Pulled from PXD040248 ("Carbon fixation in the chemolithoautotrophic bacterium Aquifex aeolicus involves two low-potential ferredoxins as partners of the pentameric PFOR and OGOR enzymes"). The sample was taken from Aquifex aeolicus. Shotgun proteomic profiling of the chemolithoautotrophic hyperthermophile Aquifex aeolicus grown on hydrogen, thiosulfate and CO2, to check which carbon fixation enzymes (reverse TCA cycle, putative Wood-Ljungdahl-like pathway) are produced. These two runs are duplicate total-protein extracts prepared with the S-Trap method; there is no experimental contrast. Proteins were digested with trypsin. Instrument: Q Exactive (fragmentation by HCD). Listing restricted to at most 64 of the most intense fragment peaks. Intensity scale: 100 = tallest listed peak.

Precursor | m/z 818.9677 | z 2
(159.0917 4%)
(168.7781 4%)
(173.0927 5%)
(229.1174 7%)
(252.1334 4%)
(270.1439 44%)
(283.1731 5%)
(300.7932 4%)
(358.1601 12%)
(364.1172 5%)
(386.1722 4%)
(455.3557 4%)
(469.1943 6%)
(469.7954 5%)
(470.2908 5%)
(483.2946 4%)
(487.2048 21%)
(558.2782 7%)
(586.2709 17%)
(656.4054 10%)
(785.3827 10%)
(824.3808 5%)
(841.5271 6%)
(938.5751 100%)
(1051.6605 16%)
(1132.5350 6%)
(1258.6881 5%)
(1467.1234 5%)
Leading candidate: VEEEVIPGKPVLTAR [0.99]
Modifications: none
Theoretical neutral mass: 1635.9196 Da
Share of listed intensity explained: 65%
Source protein: dTTP/UTP pyrophosphatase (aq_1718, O67613)
Annotated peaks: int(TA) = 173.0927; b2 = 229.1174; b3 = 358.1601; b4-H2O = 469.1943; y9^2 = 469.7954; b4 = 487.2048; a5 = 558.2782; b5 = 586.2709; y6 = 656.4054; y8 = 841.5271; y9 = 938.5751; y10 = 1051.6605